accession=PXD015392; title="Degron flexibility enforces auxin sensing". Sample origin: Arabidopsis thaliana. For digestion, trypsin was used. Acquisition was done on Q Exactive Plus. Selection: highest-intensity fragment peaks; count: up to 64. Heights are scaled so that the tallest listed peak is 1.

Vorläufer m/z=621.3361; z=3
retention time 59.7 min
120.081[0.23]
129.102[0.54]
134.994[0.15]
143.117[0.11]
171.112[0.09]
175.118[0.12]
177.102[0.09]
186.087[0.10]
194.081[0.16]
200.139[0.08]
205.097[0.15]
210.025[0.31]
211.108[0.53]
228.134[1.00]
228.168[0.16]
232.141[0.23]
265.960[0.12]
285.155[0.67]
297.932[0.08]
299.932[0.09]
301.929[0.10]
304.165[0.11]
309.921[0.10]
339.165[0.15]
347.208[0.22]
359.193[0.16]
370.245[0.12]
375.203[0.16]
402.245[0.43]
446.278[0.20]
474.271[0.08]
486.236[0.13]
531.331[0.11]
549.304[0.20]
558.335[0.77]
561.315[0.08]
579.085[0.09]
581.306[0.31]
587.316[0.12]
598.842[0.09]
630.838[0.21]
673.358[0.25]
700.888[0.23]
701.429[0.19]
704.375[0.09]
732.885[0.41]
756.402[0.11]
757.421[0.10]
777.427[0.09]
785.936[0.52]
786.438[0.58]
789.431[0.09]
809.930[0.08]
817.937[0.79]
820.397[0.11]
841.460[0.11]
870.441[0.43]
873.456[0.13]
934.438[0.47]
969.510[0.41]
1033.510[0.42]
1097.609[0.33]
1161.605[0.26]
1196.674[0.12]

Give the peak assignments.
175.118 (y1+); 232.141 (y2+); 402.245 (y4+); 558.335 (y6+); 673.358 (y7+); 820.397 (y8+); 934.438 (y9+); 1033.510 (y10+); 1161.605 (y11+); 581.306 (y11++); 630.838 (y12++); 704.375 (y13++); 732.885 (y14++); 789.431 (y15++); 817.937 (y16++); 228.134 (b2+); 285.155 (b3+); 756.402 (y8-CH4SO+); 870.441 (y9-CH4SO+); 969.510 (y10-CH4SO+); 1097.609 (y11-CH4SO+); 549.304 (y11-CH4SO++); 1196.674 (y12-CH4SO+); 598.842 (y12-CH4SO++); 700.888 (y14-CH4SO++); 785.936 (y16-CH4SO++); 873.456 (y17-NH3++); 211.108 (b2-NH3+); 200.139 (a2+); 143.117 (int GL-CO); 171.112 (int GL); 177.102 (int GF-CO); 186.087 (int QG); 205.097 (int GF); 228.168 (int VK); 304.165 (int GFV); 375.203 (int GLGF); 120.081 (imm F); 786.438 (y16-CH4SO++ isotope)

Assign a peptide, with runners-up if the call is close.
{"VQGLGFVKVNM[Oxidation]DGVGIGR": 0.99}

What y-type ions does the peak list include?
y1, y2, y4, y6, y7, y8, y9, y10, y11, y12, y13, y14, y15 and y16.

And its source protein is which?
Auxin-responsive protein IAA12 (IAA12, Q38830), residues 121 to 138; it is shared, with other genes numbering 3.

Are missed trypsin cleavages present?
Missed cleavage count: 1; located after K8.

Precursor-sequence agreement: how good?
By calculation the m/z is 621.3366, which means an error of -0.8 ppm.